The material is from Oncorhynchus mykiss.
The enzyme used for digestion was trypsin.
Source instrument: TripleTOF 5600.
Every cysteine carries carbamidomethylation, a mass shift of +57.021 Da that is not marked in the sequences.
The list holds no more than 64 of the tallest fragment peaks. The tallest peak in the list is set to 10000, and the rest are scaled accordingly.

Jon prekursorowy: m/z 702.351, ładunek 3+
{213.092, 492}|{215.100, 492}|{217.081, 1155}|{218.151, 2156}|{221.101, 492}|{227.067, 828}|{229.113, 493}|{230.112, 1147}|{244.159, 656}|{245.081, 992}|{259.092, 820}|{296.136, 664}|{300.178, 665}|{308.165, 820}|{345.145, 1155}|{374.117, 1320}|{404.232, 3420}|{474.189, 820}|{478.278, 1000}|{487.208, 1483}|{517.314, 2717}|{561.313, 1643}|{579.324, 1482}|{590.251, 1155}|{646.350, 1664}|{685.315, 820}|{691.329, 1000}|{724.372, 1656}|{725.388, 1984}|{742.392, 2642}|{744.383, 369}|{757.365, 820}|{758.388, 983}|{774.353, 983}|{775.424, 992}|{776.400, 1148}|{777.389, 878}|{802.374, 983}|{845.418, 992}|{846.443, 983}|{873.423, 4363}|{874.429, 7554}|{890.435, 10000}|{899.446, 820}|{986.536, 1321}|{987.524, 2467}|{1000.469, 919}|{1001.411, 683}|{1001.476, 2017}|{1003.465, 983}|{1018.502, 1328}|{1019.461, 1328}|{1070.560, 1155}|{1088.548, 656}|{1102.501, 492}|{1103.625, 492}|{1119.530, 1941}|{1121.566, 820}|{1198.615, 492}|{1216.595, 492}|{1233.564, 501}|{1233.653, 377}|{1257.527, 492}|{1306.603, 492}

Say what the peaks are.
y2 +AK	218.151
y3 +W	404.232
y4 +L	517.314
y5 +E	646.350
y7 +DE	890.435
y8 +Q	1018.502
y9 +T	1119.530
b5	478.278
b6 +T	579.324
b7 +Y	742.392
b8 +M	873.423
y8-H2O	1000.469
y8-NH3	1001.476
y9-NH3	1102.501
b6-H2O	561.313
b7-H2O	724.372
b11-NH3	1198.615
TQ internal	230.112
EE internal	259.092
GHT internal	296.136
DEE internal	374.117
DEEL internal	487.208

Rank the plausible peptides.
AVIGHTYMLTQDEELWAK
P(correct): 0.99
Alternative assignments: -

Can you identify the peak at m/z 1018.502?
m/z 1018.502 is assigned as y8, that is, the last 8 residues (QDEELWAK), charge 1+.

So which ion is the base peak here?
m/z 890.435 corresponds to y7, i.e. the last 7 residues (DEELWAK), charge 1+.